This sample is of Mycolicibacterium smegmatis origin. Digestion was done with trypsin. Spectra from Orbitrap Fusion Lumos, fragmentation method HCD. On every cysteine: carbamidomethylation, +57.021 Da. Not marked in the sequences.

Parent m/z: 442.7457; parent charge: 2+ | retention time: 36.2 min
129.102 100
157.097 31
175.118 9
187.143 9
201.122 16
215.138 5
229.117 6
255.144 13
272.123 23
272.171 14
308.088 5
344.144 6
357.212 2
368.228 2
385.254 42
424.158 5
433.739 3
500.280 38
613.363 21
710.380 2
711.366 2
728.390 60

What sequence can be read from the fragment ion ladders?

Precursor m/z 442.7457, charge 2+, neutral mass 883.477 Da.

y series (read from the C-terminus; start 19.018, water plus a proton):
y1 175.118: +156.100 = R
y2 272.171: +97.053 = P
y3 385.254: +113.083 = L/I
y4 500.280: +115.026 = D
y5 613.363: +113.083 = L/I
y6 728.390: +115.027 = D
Remainder from the last y ion to MH+: 156.09 = tentatively R, or G + V, order unknown

Reading the b ions from the N-terminus, with a proton (1.007) as the start:
b? 157.097: +156.090 = tentatively R, or G + V, order unknown
b? 272.123: +115.026 = D

Result: {156.090}DLDLPR, incomplete where a mass is shown. I and L are not distinguished.

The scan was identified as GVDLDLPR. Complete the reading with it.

GV accounts for the 156.090 gap (calc. 156.090).
Peptide mass: 883.476 Da (calculated).

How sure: 0.99
Explained peaks: [(129.102, "a2"), (157.097, "b2"), (175.118, "y1"), (201.122, "internal DL-28"), (229.117, "internal DL"), (255.144, "y2-17"), (272.123, "b3"), (272.171, "y2"), (344.144, "internal DLD"), (368.228, "y3-17"), (385.254, "y3"), (433.739, "prec-18^2"), (500.280, "y4"), (613.363, "y5"), (711.366, "y6-17"), (728.390, "y6")]